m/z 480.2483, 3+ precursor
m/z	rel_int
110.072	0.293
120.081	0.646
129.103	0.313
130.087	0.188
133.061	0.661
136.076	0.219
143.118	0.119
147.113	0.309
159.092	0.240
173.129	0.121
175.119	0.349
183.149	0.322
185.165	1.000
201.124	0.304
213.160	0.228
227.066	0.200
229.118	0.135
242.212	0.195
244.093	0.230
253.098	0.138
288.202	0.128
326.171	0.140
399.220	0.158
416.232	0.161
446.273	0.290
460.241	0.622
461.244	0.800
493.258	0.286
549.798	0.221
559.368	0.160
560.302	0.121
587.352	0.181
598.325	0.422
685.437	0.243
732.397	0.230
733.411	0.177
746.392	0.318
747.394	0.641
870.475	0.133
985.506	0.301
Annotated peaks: y1+ +R at 175.119, y2+ +I at 288.202, y4+ +AS at 446.273, y8+ at 870.475, y9+ +D at 985.506, y9++ at 493.258, y10++ +L at 549.798, y11++ +P at 598.325, y11+++ at 399.220, b2+ +DQ at 244.093, b2-NH3+ at 227.066, internal PLD at 326.171, immonium H at 110.072
Candidate sequences:
  DQPLDSSHIASIR | 0.99
Mass error: +1.3 ppm
Explained intensity: 26%
Bonds covered: 7 of 12
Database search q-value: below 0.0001
Protein: 5-oxoprolinase (OPLAH, O14841)
Position in protein: 66-78
Taxon: Homo sapiens
Precursor neutral mass: 1437.723 Da
Residues the ladder does not order: D1-Q2, S6-I9, A10-S11

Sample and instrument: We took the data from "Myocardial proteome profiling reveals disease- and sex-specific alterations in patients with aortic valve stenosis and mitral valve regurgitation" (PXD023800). The sample derives from Homo sapiens. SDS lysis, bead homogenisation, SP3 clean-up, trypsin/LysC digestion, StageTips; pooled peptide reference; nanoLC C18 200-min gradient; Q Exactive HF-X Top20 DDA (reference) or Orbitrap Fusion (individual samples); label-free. Protease used: trypsin. Method used for fragmentation: HCD.